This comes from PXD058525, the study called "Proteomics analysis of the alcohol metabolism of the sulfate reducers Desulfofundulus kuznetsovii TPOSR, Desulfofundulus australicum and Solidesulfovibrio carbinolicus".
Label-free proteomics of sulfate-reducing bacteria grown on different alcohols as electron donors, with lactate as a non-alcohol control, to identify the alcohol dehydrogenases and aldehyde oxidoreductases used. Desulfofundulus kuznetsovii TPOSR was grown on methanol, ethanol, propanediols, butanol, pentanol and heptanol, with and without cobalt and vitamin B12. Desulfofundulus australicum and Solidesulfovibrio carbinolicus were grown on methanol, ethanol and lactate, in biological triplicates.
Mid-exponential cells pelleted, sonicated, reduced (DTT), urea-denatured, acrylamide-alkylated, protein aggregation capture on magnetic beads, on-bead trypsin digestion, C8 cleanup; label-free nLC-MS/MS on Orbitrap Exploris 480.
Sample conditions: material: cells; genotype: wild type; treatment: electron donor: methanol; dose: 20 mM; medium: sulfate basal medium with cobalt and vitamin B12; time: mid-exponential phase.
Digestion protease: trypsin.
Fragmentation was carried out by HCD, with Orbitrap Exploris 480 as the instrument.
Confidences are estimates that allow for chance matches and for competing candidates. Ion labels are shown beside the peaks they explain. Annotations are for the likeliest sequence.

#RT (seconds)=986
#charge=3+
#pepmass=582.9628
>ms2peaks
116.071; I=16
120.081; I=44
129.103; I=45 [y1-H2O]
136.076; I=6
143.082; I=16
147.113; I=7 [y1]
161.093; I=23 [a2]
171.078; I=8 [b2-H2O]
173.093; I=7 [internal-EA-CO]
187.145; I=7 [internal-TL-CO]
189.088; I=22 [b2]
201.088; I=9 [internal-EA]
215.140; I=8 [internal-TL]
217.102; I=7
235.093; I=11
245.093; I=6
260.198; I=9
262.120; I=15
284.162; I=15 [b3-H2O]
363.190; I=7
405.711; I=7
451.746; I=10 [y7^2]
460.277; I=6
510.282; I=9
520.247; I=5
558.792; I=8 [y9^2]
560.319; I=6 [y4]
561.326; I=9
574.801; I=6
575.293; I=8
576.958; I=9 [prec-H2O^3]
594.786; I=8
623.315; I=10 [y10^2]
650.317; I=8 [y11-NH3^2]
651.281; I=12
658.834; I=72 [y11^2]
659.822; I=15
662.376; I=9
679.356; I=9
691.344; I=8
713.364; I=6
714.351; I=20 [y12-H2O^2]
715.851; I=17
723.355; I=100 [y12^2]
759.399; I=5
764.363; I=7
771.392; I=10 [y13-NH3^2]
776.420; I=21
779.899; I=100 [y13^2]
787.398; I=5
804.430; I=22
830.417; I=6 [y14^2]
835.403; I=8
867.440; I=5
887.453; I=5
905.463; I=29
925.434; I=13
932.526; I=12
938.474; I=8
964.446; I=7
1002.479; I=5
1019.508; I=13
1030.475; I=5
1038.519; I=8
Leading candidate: STLEAEVDRADREQK
P(correct): 99%
Alternative assignments: none in contention
Modified residues: none; Formula: C70H119N23O29; Theoretical neutral mass: 1745.8544 Da; Precursor mass error: +7.0 ppm; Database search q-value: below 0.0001; Observed mass: 1745.867 Da; Residues the ladder does not order: V7-D8, R9-D11, R12-Q14
Probably mixed in: FNENTTAELK/2 at m/z 583.79, with 260.198: y2, 262.120: b2, 460.277: y4, 561.326: y5, 662.376: y6, 776.420: y7, 905.463: y8, 1019.508: y9